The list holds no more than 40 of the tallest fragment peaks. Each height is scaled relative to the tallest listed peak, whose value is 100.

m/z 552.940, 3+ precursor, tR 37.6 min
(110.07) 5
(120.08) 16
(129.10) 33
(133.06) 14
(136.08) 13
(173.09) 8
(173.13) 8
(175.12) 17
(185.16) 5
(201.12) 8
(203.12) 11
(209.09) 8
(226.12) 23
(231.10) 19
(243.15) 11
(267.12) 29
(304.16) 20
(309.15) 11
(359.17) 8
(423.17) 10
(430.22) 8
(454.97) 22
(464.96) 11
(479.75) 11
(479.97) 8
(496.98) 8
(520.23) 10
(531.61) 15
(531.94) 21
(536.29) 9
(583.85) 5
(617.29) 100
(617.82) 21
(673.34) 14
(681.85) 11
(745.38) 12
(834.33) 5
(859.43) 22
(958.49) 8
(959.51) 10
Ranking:
- M[Oxidation]FQYLVNKPSEER (confidence 99%)
Mods: oxidation on M1 | Molecular formula: C73H113N19O23S | Monoisotopic mass: 1655.7977 Da | Explained intensity: 65% | Bonds covered: 10 of 12 | Protein's organism: Homo sapiens | Observed mass: 1655.798 Da | Order not shown by the fragments: M1-F2, S10-E11
Assignments:
120.08: F immonium
136.08: Y immonium
175.12: y1
243.15: int. NK
267.12: a2
304.16: y2
309.15: y5^2+
359.17: b3-CH4SO
423.17: b3
430.22: y7^2+
479.75: y8^2+
520.23: y4
531.61: p-CH4SO^3+
531.94: p-CH4SO^3+ iso1
536.29: y9^2+
617.29: y5
617.82: y10^2+
673.34: y11-NH3^2+
681.85: y11^2+
745.38: y6
859.43: y7
958.49: y8

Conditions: Biological source: Homo sapiens. The spectra were recorded with HCD fragmentation.